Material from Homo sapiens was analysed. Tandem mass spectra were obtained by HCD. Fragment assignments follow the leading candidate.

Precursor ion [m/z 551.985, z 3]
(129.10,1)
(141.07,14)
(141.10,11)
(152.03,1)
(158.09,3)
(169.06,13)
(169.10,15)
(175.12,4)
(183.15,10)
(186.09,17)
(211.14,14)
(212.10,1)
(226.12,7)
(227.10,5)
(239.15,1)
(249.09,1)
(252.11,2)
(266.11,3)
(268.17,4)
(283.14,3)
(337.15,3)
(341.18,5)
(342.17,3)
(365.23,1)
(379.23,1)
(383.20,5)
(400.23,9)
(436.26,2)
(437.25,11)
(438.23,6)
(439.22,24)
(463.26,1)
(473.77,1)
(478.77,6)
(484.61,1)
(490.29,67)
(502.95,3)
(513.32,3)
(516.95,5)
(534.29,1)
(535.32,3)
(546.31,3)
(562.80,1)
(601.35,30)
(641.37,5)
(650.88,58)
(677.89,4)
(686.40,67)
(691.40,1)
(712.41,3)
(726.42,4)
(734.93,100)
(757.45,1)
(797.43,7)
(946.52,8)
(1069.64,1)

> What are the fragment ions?
y13^2 734.93; y13^3 490.29; y12^2 686.40; y11^2 650.88; y10^2 601.35; b2 186.09; internal PA 169.10; internal IP 211.14; b2-NH3 169.06; internal PA-CO 141.10; internal IP-CO 183.15; y3 400.23; y8 946.52; internal PQ 226.12; y3-NH3 383.20; y5 641.37; y13-NH3^2 726.42; y1 175.12; internal PAV 268.17; y12-NH3^2 677.89; a2 158.09; prec-NH3^3 546.31; b4-NH3 337.15; y4 513.32; b3-NH3 266.11; b3 283.14; y6 712.41; b9-NH3^2 463.26; b11-NH3^2 562.80; internal NP 212.10; y8^2 473.77; b7-NH3 691.40

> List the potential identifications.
{"ANPAVVRPHAQIPQR": "99%"}